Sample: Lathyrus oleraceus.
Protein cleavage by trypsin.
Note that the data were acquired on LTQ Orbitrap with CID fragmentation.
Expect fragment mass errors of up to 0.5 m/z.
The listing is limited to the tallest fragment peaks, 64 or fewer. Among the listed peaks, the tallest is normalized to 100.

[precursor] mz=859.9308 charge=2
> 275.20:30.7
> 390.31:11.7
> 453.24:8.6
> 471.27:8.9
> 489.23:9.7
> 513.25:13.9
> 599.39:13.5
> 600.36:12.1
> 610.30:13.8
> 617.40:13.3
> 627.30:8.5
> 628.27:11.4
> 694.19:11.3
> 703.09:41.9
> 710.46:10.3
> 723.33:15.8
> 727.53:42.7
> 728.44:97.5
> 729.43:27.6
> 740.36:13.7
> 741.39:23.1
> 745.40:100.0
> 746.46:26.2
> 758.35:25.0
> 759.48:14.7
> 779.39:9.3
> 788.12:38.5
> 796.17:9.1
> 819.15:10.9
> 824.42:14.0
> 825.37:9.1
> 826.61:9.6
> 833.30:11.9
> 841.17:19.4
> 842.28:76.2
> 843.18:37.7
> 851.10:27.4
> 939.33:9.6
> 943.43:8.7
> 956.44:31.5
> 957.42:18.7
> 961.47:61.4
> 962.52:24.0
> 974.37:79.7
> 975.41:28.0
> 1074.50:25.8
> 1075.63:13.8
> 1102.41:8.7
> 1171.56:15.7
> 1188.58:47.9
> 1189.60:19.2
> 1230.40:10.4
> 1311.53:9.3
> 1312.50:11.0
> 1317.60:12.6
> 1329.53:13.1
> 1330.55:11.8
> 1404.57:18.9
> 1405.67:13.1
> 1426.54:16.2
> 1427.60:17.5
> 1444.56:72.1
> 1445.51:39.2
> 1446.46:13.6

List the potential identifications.
SGGLSENLTDQQVDKK
Estimated confidence: 0.99
Other contenders: nothing close

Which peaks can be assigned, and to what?
275.20: y2; 390.31: y3; 471.27: y4-H2O; 489.23: y4; 513.25: b6-H2O; 617.40: y5; 627.30: b7-H2O; 628.27: b7-NH3; 703.09: y12 2+; 740.36: b8-H2O; 741.39: b8-NH3; 745.40: y6; 746.46: y6 isotope; 758.35: b8; 788.12: y14 2+; 851.10: p-H2O 2+; 943.43: y8-H2O; 956.44: b10-H2O; 961.47: y8; 962.52: y8 isotope; 974.37: b10; 975.41: b10 isotope; 1074.50: y9; 1075.63: y9 isotope; 1102.41: b11; 1171.56: y10-NH3; 1188.58: y10; 1189.60: y10 isotope; 1230.40: b12; 1311.53: b13-H2O; 1312.50: b13-NH3; 1317.60: y11; 1329.53: b13; 1330.55: b13 isotope; 1404.57: y12; 1405.67: y12 isotope; 1426.54: b14-H2O; 1427.60: b14-NH3; 1444.56: b14; 1445.51: b14 isotope

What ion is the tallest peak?
Peak at m/z 745.40, assigned y6: the last 6 residues (QQVDKK), charge 1+.